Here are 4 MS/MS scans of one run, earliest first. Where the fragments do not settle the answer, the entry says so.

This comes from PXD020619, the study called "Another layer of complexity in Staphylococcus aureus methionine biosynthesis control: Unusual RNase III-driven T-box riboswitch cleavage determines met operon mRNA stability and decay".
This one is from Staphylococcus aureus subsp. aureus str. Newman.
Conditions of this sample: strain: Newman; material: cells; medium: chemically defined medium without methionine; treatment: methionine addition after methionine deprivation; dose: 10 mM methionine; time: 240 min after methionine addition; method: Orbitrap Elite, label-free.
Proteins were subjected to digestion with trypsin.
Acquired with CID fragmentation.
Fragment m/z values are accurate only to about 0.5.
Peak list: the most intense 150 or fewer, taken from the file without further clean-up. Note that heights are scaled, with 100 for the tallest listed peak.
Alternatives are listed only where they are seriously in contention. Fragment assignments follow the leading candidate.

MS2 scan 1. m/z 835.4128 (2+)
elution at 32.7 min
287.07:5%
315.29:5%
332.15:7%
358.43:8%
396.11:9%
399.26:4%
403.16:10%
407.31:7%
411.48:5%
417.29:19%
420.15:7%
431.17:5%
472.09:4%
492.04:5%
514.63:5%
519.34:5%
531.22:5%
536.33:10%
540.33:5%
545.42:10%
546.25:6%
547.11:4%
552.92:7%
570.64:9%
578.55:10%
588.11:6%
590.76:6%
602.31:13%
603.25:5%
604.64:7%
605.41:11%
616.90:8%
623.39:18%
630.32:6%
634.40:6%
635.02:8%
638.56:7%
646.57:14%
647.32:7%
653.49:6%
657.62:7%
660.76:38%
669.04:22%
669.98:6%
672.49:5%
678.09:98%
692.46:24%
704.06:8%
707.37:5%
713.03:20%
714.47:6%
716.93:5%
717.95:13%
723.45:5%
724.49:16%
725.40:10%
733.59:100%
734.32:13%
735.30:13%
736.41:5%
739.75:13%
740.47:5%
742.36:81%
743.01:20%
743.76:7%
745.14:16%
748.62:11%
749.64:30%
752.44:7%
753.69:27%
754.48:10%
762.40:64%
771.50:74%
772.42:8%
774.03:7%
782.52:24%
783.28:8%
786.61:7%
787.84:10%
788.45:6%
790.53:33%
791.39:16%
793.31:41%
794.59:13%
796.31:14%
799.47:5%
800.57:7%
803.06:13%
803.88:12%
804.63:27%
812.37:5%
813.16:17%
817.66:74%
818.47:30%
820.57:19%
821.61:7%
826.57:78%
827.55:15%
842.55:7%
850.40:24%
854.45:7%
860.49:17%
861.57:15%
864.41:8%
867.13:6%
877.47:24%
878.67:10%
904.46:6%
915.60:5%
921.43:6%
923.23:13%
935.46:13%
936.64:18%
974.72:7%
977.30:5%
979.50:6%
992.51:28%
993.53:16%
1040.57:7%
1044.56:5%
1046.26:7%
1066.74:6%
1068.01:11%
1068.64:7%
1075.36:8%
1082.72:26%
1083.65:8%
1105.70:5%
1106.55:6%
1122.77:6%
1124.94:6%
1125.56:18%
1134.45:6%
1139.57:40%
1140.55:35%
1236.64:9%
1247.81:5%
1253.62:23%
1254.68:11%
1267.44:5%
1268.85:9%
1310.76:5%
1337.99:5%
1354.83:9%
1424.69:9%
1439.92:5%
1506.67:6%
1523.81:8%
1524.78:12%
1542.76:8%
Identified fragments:
417.29 y4+
602.31 y5+
877.47 y7+
992.51 y8+
1139.57 y9+
1354.83 y11+
678.09 y11++
742.36 y12++
403.16 b4+
531.22 b5+
793.31 b7+
921.43 b8+
1253.62 b10+
1424.69 b12+
1523.81 b13+
762.40 b13++
399.26 y4-H2O+
860.49 y7-NH3+
1236.64 b10-NH3+
1506.67 b13-NH3+
826.57 precursor-H2O++
603.25 y5+ iso1
878.67 y7+ iso1
993.53 y8+ iso1
1140.55 y9+ iso1
1254.68 b10+ iso1
ID: ADESKFDQFK[+57.0215]GNVK (low, 45%); or ADESK[+57.0215]FDQFKGNVK (very low, 20%); or ADESKFD[+57.0215]QFKGNVK (very low, 5%)

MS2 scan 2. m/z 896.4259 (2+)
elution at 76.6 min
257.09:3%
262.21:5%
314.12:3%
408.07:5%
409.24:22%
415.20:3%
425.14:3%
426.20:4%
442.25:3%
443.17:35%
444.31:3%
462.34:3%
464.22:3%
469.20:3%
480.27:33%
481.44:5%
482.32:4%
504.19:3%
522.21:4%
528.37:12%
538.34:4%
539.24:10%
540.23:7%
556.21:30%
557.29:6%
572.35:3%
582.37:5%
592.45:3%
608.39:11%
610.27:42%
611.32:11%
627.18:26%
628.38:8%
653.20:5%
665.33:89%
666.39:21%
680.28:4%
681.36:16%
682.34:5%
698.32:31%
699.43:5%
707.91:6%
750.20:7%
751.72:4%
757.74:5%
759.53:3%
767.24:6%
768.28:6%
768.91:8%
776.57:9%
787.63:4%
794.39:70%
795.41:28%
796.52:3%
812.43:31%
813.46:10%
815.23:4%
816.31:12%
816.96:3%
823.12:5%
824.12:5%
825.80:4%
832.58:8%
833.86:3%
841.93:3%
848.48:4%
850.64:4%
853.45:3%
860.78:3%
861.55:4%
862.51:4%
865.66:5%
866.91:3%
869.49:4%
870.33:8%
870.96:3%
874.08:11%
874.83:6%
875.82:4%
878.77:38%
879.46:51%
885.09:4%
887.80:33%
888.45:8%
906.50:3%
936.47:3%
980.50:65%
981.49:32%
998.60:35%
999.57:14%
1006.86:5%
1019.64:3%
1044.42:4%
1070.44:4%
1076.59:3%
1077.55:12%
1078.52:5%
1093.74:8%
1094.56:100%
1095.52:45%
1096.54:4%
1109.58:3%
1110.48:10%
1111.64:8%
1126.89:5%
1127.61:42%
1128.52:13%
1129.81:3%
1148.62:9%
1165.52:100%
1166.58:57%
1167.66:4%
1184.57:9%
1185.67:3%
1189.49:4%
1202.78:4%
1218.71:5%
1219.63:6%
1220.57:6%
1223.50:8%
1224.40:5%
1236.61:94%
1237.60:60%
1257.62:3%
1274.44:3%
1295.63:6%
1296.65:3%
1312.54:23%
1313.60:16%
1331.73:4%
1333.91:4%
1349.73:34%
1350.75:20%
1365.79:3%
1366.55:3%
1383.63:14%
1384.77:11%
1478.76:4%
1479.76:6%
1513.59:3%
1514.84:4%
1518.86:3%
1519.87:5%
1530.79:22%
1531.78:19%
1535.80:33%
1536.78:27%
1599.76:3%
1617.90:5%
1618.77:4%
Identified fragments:
262.21 y2+
409.24 y3+
480.27 y4+
608.39 y5+
665.33 y6+
794.39 y7+
980.50 y8+
1094.56 y9+
1165.52 y10+
1236.61 y11+
1349.73 y12+
1478.76 y13+
1535.80 y14+
832.58 y15++
257.09 b2+
314.12 b3+
443.17 b4+
556.21 b5+
698.32 b7+
812.43 b8+
998.60 b9+
1127.61 b10+
1184.57 b11+
1312.54 b12+
1383.63 b13+
1530.79 b14+
1617.90 b15+
462.34 y4-H2O+
1076.59 y9-H2O+
1077.55 y9-NH3+
1148.62 y10-NH3+
1219.63 y11-NH3+
1331.73 y12-H2O+
425.14 b4-H2O+
426.20 b4-NH3+
538.34 b5-H2O+
539.24 b5-NH3+
610.27 b6-NH3+
680.28 b7-H2O+
681.36 b7-NH3+
1109.58 b10-H2O+
1110.48 b10-NH3+
1295.63 b12-NH3+
1599.76 b15-H2O+
415.20 a4+
528.37 a5+
887.80 precursor-H2O++
444.31 b4+ iso1
481.44 y4+ iso1
557.29 b5+ iso1
611.32 b6-NH3+ iso1
666.39 y6+ iso1
682.34 b7-NH3+ iso1
699.43 b7+ iso1
813.46 b8+ iso1
981.49 y8+ iso1
999.57 b9+ iso1
1078.52 y9-NH3+ iso1
1095.52 y9+ iso1
1111.64 b10-NH3+ iso1
1128.52 b10+ iso1
1166.58 y10+ iso1
1185.67 b11+ iso1
1237.60 y11+ iso1
1296.65 b12-NH3+ iso1
1313.60 b12+ iso1
1350.75 y12+ iso1
1384.77 b13+ iso1
1531.78 b14+ iso1
1536.78 y14+ iso1
1618.77 b15+ iso1
ID: [+57.0215]-AQGEIAANWEGQAFSR (medium, 80%)

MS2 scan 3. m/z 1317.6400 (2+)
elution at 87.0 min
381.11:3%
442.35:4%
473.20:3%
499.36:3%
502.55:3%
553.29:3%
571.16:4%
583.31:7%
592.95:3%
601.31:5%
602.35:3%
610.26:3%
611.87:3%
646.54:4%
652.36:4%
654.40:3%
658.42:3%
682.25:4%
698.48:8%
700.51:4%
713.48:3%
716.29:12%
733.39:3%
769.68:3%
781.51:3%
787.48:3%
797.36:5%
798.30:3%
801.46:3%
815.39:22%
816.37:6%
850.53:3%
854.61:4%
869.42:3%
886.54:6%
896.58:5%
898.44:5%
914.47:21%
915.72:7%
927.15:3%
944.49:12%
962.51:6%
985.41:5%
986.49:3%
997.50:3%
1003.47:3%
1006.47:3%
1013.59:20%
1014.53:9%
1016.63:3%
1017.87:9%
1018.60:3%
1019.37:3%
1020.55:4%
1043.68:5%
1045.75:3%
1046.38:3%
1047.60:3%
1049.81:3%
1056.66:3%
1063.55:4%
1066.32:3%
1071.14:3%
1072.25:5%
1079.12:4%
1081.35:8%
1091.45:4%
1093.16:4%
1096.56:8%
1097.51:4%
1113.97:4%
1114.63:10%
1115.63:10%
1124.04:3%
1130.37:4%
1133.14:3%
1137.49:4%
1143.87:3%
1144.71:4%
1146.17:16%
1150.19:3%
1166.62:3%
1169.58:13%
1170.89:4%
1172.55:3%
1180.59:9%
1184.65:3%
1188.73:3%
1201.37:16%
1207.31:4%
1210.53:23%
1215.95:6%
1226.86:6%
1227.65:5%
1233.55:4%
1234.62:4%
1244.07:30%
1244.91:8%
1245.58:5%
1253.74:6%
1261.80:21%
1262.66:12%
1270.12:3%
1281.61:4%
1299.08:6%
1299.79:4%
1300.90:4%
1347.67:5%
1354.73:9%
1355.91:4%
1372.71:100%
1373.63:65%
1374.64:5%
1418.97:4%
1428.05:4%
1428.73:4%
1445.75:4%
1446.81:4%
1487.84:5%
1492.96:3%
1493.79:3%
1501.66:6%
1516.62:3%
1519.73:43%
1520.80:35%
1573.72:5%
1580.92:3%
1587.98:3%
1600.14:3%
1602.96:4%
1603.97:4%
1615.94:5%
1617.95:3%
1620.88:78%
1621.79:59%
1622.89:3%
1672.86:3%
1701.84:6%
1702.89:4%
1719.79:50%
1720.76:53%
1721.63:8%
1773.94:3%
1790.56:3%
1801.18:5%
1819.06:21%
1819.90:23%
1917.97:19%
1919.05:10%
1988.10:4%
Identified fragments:
854.61 y8+
1372.71 y12+
1519.73 y13+
1620.88 y14+
1719.79 y15+
1819.06 y16+
1917.97 y17+
1081.35 y19++
1210.53 y21++
473.20 b4+
601.31 b5+
716.29 b6+
815.39 b7+
914.47 b8+
1013.59 b9+
1114.63 b10+
1261.80 b11+
1487.84 b13+
1988.10 b17+
1244.07 b22++
499.36 y5-H2O+
1354.73 y12-H2O+
1701.84 y15-H2O+
1201.37 y21-H2O++
583.31 b5-H2O+
797.36 b7-H2O+
1096.56 b10-H2O+
787.48 a7+
886.54 a8+
816.37 b7+ iso1
1014.53 b9+ iso1
1262.66 b11+ iso1
1355.91 y12-H2O+ iso1
1373.63 y12+ iso1
1520.80 y13+ iso1
1621.79 y14+ iso1
1720.76 y15+ iso1
1819.90 y16+ iso1
1919.05 y17+ iso1
ID: VDEEKDVVVTFPEEYHAEELAGK at M+1 (high, 99%)
Monoisotopic mass: 2632.2544 Da

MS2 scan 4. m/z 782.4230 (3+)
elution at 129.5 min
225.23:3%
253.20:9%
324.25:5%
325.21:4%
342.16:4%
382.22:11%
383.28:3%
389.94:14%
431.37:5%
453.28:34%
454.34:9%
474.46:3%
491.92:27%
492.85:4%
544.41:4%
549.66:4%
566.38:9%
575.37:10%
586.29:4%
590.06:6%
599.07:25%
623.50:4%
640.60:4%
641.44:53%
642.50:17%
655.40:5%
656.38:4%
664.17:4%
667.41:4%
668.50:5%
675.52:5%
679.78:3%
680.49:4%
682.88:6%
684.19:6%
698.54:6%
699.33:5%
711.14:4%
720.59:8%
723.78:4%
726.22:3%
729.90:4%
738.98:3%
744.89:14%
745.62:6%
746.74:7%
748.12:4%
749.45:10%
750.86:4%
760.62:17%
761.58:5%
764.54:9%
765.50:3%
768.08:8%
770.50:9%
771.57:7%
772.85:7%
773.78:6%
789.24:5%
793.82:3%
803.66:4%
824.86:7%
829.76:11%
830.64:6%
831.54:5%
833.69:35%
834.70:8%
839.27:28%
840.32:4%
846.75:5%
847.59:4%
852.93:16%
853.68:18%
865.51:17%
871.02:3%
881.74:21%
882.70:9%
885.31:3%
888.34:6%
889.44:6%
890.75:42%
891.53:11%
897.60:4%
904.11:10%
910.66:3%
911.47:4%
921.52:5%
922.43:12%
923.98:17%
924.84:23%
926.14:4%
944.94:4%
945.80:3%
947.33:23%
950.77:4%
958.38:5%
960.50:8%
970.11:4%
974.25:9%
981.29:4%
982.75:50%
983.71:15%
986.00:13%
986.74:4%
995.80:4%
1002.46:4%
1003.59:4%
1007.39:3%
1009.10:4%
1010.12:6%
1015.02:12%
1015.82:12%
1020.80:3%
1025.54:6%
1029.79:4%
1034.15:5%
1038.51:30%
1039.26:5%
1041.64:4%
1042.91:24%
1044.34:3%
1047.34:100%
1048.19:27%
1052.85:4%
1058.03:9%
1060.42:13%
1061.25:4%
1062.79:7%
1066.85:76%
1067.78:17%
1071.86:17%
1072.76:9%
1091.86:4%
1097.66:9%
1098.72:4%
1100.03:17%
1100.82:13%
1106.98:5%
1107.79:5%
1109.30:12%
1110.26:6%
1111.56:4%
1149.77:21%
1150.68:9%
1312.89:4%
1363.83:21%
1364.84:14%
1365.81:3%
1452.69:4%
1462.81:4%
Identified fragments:
431.37 y4+
544.41 y5+
641.44 y6+
491.92 y9++
1097.66 y10+
599.07 y11++
720.59 y13++
833.69 y15++
890.75 y16++
947.33 y17++
1047.34 y19++
253.20 b2+
382.22 b3+
453.28 b4+
566.38 b5+
680.49 b6+
1149.77 b10+
575.37 b10++
1363.83 b12+
852.93 b15++
1015.02 b18++
1071.86 b19++
1100.03 b20++
881.74 y16-H2O++
760.62 b7-NH3+ or y7-H2O+
982.75 y9+ or y18++
383.28 b3+ iso1
454.34 b4+ iso1
642.50 y6+ iso1
1098.72 y10+ iso1
1150.68 b10+ iso1
1364.84 b12+ iso1
ID: [+26.0157]-ILEAINPEKDVDGFHPINIGK (medium, 80%)